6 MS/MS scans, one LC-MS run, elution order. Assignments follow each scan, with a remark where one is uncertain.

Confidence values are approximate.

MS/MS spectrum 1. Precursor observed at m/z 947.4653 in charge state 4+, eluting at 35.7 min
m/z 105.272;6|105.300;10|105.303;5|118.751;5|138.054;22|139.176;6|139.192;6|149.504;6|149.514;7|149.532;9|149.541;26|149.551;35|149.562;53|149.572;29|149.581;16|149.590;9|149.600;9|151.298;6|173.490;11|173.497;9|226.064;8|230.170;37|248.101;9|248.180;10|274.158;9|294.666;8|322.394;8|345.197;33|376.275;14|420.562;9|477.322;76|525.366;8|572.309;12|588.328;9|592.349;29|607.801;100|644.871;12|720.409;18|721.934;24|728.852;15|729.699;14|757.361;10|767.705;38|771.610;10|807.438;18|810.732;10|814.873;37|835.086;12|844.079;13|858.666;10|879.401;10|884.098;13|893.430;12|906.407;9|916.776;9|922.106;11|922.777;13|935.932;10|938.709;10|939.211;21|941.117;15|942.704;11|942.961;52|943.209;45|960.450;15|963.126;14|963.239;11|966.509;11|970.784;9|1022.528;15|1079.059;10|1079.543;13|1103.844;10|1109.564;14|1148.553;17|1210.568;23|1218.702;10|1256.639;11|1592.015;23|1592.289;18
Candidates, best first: {"(tmt)-DSRPSQAAGDNQGDEAK(tmt)DQTFSGGTSQDTK(tmt) isolated at M+1": "secure, 99%"}
Peak assignments: 376.275 is y1 +K(tmt), 477.322 is y2 +T, 592.349 is y3 +D, 720.409 is y4 +Q, 807.438 is y5 +S, 1022.528 is y8 +GGT, 1109.564 is y9 +S, 1256.639 is y10 +F, 1079.543 is y16++, 345.197 is b1 +(tmt)-D, 588.328 is b3 +SR, 294.666 is b3++, 607.801 is b10++, 728.852 is b12++ +NQ, 757.361 is b13++ +G, 814.873 is b14++ +D, 879.401 is b15++ +E, 767.705 is b18+++ +AK(tmt)D, 844.079 is b20+++ +QT, 922.106 is b22+++ +FS, 941.117 is b23+++ +G, 1103.844 is b28+++, 906.407 is b16-NH3++, 942.704 is prec-H2O++++, 942.961 is prec-NH3++++, 230.170 is cleaved tag, 943.209 is prec-NH3++++ 13C

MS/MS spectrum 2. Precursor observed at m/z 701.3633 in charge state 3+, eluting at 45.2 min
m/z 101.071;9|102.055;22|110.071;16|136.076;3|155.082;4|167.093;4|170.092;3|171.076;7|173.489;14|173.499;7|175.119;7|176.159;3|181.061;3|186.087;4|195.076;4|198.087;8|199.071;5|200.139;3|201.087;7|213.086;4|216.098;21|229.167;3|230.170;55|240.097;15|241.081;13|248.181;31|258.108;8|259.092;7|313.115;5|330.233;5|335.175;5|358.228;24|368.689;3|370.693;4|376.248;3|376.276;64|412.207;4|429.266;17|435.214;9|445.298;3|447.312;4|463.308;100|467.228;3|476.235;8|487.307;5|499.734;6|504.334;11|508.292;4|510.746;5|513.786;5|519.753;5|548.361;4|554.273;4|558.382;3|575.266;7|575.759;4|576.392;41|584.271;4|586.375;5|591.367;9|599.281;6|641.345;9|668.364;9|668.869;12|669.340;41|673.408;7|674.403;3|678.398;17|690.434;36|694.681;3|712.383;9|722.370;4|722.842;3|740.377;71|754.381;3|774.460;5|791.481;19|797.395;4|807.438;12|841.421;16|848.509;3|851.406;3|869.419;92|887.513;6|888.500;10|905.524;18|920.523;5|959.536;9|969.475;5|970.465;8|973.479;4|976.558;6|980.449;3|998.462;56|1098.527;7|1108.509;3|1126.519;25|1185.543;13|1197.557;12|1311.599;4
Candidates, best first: {"(tmt)-QAE(-h2o)EAEEQANTNLSK(tmt)": "uncertain, 45%", "(tmt)-QAEE(-h2o)AEEQANTNLSK(tmt)": "uncertain, 45%"}
Peak assignments for the leading candidate: 376.276 is y1 +K(tmt), 463.308 is y2 +S, 576.392 is y3 +L, 690.434 is y4 +N, 791.481 is y5 +T, 905.524 is y6 +N, 976.558 is y7 +A, 358.228 is b1 +(tmt)-Q, 429.266 is b2 +A, 669.340 is b4 +E(-h2o)E, 740.377 is b5 +A, 869.419 is b6 +E, 998.462 is b7 +E, 1126.519 is b8 +Q, 1197.557 is b9 +A, 1311.599 is b10 +N, 445.298 is y2-H2O, 558.382 is y3-H2O, 673.408 is y4-NH3, 774.460 is y5-NH3, 887.513 is y6-H2O, 888.500 is y6-NH3, 959.536 is y7-NH3, 722.370 is b5-H2O, 851.406 is b6-H2O, 980.449 is b7-H2O, 1108.509 is b8-H2O, 330.233 is a1, 641.345 is a4, 712.383 is a5, 841.421 is a6, 970.465 is a7, 1098.527 is a8, 186.087 is AN internal, 198.087 is NT-H2O internal, 201.087 is EA internal, 213.086 is E(-h2o)E-CO internal, 216.098 is NT internal, 240.097 is EQ-H2O internal, 241.081 is E(-h2o)E internal, 258.108 is EQ internal, 259.092 is EE internal, 101.071 is immonium Q, 102.055 is immonium E, 230.170 is cleaved tag

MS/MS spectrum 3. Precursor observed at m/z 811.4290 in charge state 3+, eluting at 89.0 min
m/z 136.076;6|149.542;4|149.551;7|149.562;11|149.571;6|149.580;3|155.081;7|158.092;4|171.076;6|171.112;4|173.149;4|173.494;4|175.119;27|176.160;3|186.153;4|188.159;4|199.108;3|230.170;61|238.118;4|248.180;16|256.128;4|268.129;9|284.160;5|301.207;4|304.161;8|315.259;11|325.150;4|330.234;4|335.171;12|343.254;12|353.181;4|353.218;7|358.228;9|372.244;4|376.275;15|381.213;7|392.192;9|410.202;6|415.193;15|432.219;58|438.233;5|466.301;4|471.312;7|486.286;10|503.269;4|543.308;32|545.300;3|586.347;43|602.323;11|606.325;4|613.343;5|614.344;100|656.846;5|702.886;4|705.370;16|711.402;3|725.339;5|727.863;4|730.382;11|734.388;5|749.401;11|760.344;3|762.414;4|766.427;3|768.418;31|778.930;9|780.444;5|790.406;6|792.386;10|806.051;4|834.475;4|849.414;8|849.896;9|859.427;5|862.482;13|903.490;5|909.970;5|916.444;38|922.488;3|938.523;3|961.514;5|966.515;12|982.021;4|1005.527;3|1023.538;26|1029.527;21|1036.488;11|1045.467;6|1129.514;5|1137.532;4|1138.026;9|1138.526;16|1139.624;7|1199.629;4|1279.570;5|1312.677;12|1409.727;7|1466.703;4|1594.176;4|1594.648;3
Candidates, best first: {"(tmt)-GAQGAPGPTGPP(ox)GLIGEQGIP(ox)GSR": "favoured, 75%"}
Peak assignments: 175.119 is y1 +R, 432.219 is y4 +P(ox)GS, 545.300 is y5 +I, 602.323 is y6 +G, 730.382 is y7 +Q, 859.427 is y8 +E, 916.444 is y9 +G, 1029.527 is y10 +I, 1199.629 is y12 +GL, 1312.677 is y13 +P(ox), 656.846 is y13++, 1409.727 is y14 +P, 705.370 is y14++, 909.970 is y19++, 358.228 is b2 +(tmt)-GA, 486.286 is b3 +Q, 543.308 is b4 +G, 614.344 is b5 +A, 711.402 is b6 +P, 768.418 is b7 +G, 966.515 is b9 +PT, 1023.538 is b10 +G, 158.092 is y1-NH3, 415.193 is y4-NH3, 1005.527 is b10-H2O, 330.234 is a2, 586.347 is a5, 938.523 is a9, 155.081 is PG internal, 171.076 is P(ox)G internal, 171.112 is GL internal, 199.108 is PT internal, 238.118 is GPT-H2O internal, 256.128 is GPT internal, 268.129 is GPP(ox) internal, 284.160 is P(ox)GL internal, 325.150 is GPP(ox)G internal, 353.181 is PGPT internal, 381.213 is PP(ox)GL internal, 410.202 is PGPTG internal, 230.170 is cleaved tag

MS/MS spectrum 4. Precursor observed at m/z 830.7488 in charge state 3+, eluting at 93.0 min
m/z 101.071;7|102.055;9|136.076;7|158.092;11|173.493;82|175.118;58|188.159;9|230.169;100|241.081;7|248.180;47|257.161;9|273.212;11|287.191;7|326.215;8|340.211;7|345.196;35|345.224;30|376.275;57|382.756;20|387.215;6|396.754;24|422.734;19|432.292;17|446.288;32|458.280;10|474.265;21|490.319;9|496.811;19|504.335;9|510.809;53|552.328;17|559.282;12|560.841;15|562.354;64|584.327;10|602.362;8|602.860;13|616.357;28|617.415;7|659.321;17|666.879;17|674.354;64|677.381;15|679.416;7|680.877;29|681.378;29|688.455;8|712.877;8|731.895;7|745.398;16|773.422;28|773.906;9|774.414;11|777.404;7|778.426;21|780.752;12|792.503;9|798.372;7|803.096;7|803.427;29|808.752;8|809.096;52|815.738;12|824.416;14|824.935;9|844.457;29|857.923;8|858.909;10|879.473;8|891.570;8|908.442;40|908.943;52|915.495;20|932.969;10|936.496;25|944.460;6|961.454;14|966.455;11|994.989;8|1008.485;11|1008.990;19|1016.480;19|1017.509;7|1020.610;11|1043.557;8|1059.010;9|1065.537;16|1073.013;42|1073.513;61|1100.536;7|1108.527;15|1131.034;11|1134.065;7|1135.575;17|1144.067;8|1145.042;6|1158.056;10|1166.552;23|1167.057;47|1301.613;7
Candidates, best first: {"(tmt)-DLTDVAAQEAEREGATEEAVR isolated at M+1": "secure, 99%"}
Peak assignments: 175.118 is y1 +R, 345.224 is y3 +AV, 474.265 is y4 +E, 961.454 is y9, 559.282 is y10++ +R, 659.321 is y12++ +AE, 858.909 is y16++, 908.442 is y17++ +V, 1016.480 is y19++ +TD, 345.196 is b1 +(tmt)-D, 458.280 is b2 +L, 674.354 is b4 +TD, 773.422 is b5 +V, 844.457 is b6 +A, 915.495 is b7 +A, 1043.557 is b8 +Q, 857.923 is b14++, 1008.485 is b17++ +ATE, 1073.013 is b18++ +E, 1108.527 is b19++ +A, 1158.056 is b20++ +V, 158.092 is y1-NH3, 257.161 is y2-NH3, 1100.536 is y10-NH3, 824.416 is prec-H2O+++, 101.071 is immonium Q, 102.055 is immonium E, 230.169 is cleaved tag, 908.943 is y17++ 13C, 1008.990 is b17++ 13C, 1073.513 is b18++ 13C

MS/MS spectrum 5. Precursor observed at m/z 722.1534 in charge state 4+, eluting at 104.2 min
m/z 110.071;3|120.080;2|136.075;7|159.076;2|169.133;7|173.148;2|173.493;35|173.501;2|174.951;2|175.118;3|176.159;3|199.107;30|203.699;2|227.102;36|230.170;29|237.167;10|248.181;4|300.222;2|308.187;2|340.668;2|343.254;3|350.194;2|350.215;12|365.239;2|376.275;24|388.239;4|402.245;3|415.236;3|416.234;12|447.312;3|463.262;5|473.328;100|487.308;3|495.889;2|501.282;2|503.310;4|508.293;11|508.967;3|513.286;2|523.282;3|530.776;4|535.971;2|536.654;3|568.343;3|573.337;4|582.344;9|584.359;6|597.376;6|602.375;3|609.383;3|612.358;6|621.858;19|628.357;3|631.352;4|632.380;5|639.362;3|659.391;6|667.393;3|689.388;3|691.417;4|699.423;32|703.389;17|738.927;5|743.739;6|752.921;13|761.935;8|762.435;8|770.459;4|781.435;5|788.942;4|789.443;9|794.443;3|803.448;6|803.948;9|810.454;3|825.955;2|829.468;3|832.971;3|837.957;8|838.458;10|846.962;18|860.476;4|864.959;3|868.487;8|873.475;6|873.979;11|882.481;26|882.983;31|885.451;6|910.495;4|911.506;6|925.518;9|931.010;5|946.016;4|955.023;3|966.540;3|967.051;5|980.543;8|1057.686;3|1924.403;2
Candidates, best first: {"(tmt)-GEPVSADK(tmt)YVTSAPVPEPEPK(tmt) isolated at M+1": "secure, 99%"}
Peak assignments: 376.275 is y1 +K(tmt), 473.328 is y2 +P, 237.167 is y2++, 602.375 is y3 +E, 699.423 is y4 +P, 350.215 is y4++, 925.518 is y6 +PE, 463.262 is y6++, 416.234 is b2 +(tmt)-GE, 513.286 is b3 +P, 612.358 is b4 +V, 885.451 is b7 +SAD, 621.858 is b8++ +K(tmt), 703.389 is b9++ +Y, 752.921 is b10++ +V, 803.448 is b11++ +T, 846.962 is b12++ +S, 882.481 is b13++ +A, 931.010 is b14++ +P, 980.543 is b15++ +V, 584.359 is y3-H2O, 810.454 is y5-H2O, 631.352 is y10-H2O++, 794.443 is b11-H2O++, 837.957 is b12-H2O++, 873.475 is b13-H2O++, 388.239 is a2, 159.076 is SA internal, 199.107 is EP-CO internal, 227.102 is EP internal, 136.075 is immonium Y, 230.170 is cleaved tag, 803.948 is b11++ 13C, 838.458 is b12-H2O++ 13C, 873.979 is b13-H2O++ 13C, 882.983 is b13++ 13C

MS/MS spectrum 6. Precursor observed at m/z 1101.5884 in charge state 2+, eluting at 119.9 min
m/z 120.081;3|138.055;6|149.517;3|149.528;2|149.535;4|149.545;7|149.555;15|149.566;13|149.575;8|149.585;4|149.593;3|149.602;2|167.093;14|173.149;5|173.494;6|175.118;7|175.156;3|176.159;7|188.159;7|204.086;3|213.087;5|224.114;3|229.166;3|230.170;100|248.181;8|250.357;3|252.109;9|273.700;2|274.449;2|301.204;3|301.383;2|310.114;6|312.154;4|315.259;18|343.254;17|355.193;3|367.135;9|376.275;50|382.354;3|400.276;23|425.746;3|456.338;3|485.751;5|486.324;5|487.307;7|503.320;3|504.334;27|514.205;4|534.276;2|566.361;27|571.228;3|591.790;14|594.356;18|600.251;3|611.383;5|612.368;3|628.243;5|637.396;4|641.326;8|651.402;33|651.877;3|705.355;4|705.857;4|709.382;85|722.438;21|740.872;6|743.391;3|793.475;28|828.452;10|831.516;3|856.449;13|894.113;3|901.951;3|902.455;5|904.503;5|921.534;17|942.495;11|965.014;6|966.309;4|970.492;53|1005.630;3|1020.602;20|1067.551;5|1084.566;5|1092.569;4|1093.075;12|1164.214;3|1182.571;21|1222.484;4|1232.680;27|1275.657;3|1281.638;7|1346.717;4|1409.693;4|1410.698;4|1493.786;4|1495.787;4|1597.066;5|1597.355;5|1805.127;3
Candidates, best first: {"(tmt)-LGH(cam)DFNPDVQAAFQK(tmt)": "favoured, 75%"}
Peak assignments: 376.275 is y1 +K(tmt), 504.334 is y2 +Q, 651.402 is y3 +F, 722.438 is y4 +A, 793.475 is y5 +A, 921.534 is y6 +Q, 1020.602 is y7 +V, 1232.680 is y9 +PD, 1346.717 is y10 +N, 1493.786 is y11 +F, 901.951 is y13++ +H(cam)D, 343.254 is b1 +(tmt)-L, 400.276 is b2 +G, 594.356 is b3 +H(cam), 709.382 is b4 +D, 856.449 is b5 +F, 970.492 is b6 +N, 1067.551 is b7 +P, 534.276 is b7++, 1182.571 is b8 +D, 591.790 is b8++, 1281.638 is b9 +V, 641.326 is b9++, 1409.693 is b10 +Q, 705.355 is b10++, 740.872 is b11++ +A, 486.324 is y2-H2O, 487.307 is y2-NH3, 904.503 is y6-NH3, 315.259 is a1, 566.361 is a3, 828.452 is a5, 942.495 is a6, 1093.075 is prec-NH3++, 213.087 is PD internal, 224.114 is GH(cam)-CO internal, 252.109 is GH(cam) internal, 310.114 is H(cam)D internal, 312.154 is PDV internal, 367.135 is GH(cam)D internal, 514.205 is GH(cam)DF internal, 571.228 is H(cam)DFN internal, 120.081 is immonium F, 230.170 is cleaved tag, 705.857 is b10++ 13C, 902.455 is y13++ 13C, 1410.698 is b10 13C

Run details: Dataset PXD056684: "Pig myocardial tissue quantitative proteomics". Sample origin: Sus scrofa domesticus. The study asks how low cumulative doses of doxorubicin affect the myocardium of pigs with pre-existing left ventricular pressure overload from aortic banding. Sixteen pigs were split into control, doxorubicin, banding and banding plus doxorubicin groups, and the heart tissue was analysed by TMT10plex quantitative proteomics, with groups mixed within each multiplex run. Conditions of this sample: strain: Large White; material: myocardial tissue. Digestion enzyme: trypsin. The mass spectrometer used was Orbitrap Fusion, with HCD as the fragmentation method.